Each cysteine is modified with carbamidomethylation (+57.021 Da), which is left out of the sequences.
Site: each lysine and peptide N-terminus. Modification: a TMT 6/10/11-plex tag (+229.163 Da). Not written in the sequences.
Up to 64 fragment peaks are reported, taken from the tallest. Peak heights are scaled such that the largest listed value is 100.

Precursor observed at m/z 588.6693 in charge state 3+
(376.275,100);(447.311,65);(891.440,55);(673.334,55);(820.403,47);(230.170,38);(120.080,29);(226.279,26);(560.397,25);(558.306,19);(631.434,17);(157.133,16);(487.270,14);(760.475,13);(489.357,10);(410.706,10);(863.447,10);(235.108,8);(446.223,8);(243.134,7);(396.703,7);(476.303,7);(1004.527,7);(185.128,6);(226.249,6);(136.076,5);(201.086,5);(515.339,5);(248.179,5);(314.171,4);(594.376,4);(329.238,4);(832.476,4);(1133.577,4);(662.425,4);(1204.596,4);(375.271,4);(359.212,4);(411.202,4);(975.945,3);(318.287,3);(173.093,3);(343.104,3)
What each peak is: 376.275 y1 +K, 447.311 y2 +A, 560.397 y3 +L, 631.434 y4 +A, 760.475 y5 +E, 359.212 b1 +E, 487.270 b2 +Q, 558.306 b3 +A, 673.334 b4 +D, 820.403 b5 +F, 891.440 b6 +A, 1004.527 b7 +L, 1204.596 b9 +EA, 863.447 a6, 157.133 AL-CO internal, 173.093 EA-CO internal, 185.128 AL internal, 201.086 EA internal, 243.134 LE internal, 314.171 ALE internal, 120.080 imm(F), 230.170 intact tag
Call: EQADFALEALAK 50%; else EQADFAIEALAK 50%
These differ only by I and L, which have the same mass.
Observed mass: 1762.986 Da

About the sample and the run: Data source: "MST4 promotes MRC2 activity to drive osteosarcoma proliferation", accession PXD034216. The sample under study is from Homo sapiens. Digestion of the proteins employed trypsin. Measured on Orbitrap Fusion (HCD).